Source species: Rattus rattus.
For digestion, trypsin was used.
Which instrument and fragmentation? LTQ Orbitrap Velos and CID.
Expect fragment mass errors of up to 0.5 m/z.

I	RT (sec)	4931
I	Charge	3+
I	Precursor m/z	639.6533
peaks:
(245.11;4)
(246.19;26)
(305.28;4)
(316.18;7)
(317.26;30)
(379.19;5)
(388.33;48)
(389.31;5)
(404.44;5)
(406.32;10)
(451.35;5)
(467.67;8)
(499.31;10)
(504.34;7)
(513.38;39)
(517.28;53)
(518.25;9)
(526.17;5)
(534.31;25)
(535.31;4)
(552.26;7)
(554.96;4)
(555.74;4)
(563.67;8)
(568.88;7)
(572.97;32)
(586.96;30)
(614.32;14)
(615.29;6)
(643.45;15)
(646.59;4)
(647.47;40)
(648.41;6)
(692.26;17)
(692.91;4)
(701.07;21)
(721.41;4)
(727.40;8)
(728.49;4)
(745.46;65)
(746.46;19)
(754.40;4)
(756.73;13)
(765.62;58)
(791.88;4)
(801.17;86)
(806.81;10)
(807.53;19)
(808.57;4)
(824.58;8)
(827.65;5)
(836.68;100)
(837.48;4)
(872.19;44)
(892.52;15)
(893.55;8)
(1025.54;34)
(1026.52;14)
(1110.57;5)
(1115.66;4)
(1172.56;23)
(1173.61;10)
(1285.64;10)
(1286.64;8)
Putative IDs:
1) [iTRAQ8plex]-TGALC[Carbamidomethyl]W[Dioxidation]FLDEAAAR (very likely, 90%)
Chemical formula: C77[13C]7H129N22[15N]O26S
Mass error: -1.3 ppm
Intensity explained: 85%
Cleavages seen: 12 of 13
Order not shown by the fragments: G2-A3
Ions assigned: 246.19: y2; 317.26: y3; 388.33: y4; 517.28: y5; 745.46: y7; 892.52: y8; 1110.57: y9; 406.32: b1; 534.31: b3; 647.47: b4; 807.53: b5; 1025.54: b6; 513.38: b6++; 1172.56: b7; 586.96: b7++; 1285.64: b8; 643.45: b8++; 701.07: b9++; 765.62: b10++; 801.17: b11++; 836.68: b12++; 872.19: b13++; 499.31: y5-H2O; 614.32: y6-H2O; 727.40: y7-H2O; 827.65: b12-H2O++; 692.26: y11++ or b9-H2O++; 756.73: y13++ or b10-H2O++; 389.31: y4 M+1; 518.25: y5 M+1; 535.31: b3 M+1; 648.41: b4 M+1; 728.49: y7-H2O M+1; 746.46: y7 M+1; 808.57: b5 M+1; 893.55: y8 M+1; 1026.52: b6 M+1; 1173.61: b7 M+1; 1286.64: b8 M+1